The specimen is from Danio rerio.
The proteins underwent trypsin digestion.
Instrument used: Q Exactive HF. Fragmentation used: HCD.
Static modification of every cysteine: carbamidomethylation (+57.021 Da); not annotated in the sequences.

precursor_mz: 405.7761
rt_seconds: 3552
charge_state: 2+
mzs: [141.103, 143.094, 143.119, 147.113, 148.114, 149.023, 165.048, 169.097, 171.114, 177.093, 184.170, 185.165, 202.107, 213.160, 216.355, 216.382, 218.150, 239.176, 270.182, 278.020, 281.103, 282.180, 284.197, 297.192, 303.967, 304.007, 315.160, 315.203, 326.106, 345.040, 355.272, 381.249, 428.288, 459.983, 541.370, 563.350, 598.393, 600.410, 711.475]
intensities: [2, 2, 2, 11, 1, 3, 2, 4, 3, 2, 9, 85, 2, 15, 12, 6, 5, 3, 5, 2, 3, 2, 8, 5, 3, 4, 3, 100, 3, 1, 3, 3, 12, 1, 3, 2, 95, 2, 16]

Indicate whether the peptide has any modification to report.
No modifications to list.

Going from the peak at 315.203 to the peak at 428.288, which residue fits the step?
That is a gap of 113.085, so it matches leucine or isoleucine (L/I) (residue mass 113.084).

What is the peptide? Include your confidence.
VIGLLPAK
Est. probability: 0.99

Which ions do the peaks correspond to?
141.103	internal-PA-CO
143.119	internal-IG-CO
147.113	y1+
148.114	y1+ M+1
169.097	internal-PA
171.114	internal-IG
185.165	a2+
213.160	b2+
218.150	y2+
270.182	b3+
282.180	internal-LPA
284.197	internal-IGL
297.192	y3-H2O+
315.203	y3+
381.249	internal-GLLP
428.288	y4+
541.370	y5+
598.393	y6+
711.475	y7+

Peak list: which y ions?
y1, y2, y3, y4, y5, y6 and y7.

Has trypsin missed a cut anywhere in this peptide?
The peptide contains none.

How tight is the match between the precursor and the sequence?
The expected m/z is 405.7760, making the error +0.2 ppm.